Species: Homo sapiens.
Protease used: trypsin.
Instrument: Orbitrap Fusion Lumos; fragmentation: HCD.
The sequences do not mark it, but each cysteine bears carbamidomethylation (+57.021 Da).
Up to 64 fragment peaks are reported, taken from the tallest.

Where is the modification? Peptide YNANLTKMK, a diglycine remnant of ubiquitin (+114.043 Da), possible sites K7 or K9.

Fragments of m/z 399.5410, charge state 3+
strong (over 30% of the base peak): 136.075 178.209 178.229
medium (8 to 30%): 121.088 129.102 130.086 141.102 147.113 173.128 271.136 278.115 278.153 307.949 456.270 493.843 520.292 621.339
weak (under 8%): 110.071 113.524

Site: K7. Peptide: YNANLTK(+114.04)MK. The evidence from y1 at 147.113 and y2 at 278.153 fits K7 and not K9.

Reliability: 99%
Fragment ions: 129.102 y1-H2O, 130.086 y1-NH3, 136.075 immonium Y, 147.113 y1, 278.115 b2, 278.153 y2, 520.292 y3, 621.339 y4